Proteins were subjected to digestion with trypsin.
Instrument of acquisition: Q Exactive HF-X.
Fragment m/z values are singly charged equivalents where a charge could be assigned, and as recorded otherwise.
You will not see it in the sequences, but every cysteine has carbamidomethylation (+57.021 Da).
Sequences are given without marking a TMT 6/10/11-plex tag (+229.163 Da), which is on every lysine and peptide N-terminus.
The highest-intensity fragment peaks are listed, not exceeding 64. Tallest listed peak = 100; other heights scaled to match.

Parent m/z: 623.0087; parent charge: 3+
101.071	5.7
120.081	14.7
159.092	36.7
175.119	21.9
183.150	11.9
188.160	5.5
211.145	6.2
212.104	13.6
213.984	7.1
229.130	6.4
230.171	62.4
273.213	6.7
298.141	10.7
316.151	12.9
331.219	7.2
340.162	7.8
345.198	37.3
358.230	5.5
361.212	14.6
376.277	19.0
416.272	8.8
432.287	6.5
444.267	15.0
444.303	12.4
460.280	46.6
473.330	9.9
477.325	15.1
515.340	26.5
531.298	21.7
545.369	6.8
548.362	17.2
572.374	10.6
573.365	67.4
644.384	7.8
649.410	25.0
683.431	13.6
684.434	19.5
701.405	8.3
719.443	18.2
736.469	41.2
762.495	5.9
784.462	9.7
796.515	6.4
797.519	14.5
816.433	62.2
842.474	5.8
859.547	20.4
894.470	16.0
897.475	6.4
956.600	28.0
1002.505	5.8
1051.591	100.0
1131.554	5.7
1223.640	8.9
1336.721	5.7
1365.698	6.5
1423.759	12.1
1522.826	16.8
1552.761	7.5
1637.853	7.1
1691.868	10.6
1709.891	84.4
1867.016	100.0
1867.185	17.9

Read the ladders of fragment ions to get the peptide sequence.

Precursor record: m/z 623.0087 | charge 3+ | neutral mass 1866.004 Da.

Reading the y ions from the C-terminus, with water plus a proton (19.018) as the start:
y1 175.119: +156.101 = R
y? 736.469: +561.350 = a stretch that the mass alone does not identify
y? 1051.591: +315.122 = a gap that could be E + W
y? 1223.640: +172.049 = a gap that could be D + G
y? 1336.721: +113.081 = L/I
y? 1423.759: +87.038 = S
y? 1522.826: +99.067 = V
From the final y ion to the full peptide (MH+): 344.19 = D with the terminal +229.16

b ladder as read from the N-terminus, with a proton (1.007) as the base:
b1 345.198: +344.191 = D with the terminal +229.16
b2 444.267: +99.069 = V
b3 531.298: +87.031 = S
b4 644.384: +113.086 = L/I
b5 701.405: +57.021 = G
b6 816.433: +115.028 = D
b7 1002.505: +186.072 = W
b8 1131.554: +129.049 = E

The steps fix DVSLGDWE<gap 561.350>R, where a mass stands for residues that they leave open. Mass does not tell L from I, so L stands for either.

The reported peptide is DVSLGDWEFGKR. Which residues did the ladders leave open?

561.350 Da is FGK(tmt), whose residues add up to 561.348.
Peptide mass: 1866.004 Da (calculated).

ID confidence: very strong, 99%
Ion assignments:
| m/z | ion |
|---|---|
| 120.08 | Imm-F |
| 159.09 | Imm-W |
| 175.12 | y1 |
| 230.17 | cleaved tag |
| 345.20 | b1 |
| 416.27 | a2 |
| 444.27 | b2 |
| 531.30 | b3 |
| 572.37 | y3-NH3 |
| 644.38 | b4 |
| 701.41 | b5 |
| 719.44 | y4-NH3 |
| 736.47 | y4 |
| 816.43 | b6 |
| 1002.51 | b7 |
| 1051.59 | y6 |
| 1131.55 | b8 |
| 1223.64 | y8 |
| 1336.72 | y9 |
| 1423.76 | y10 |
| 1522.83 | y11 |
| 1867.02 | precursor |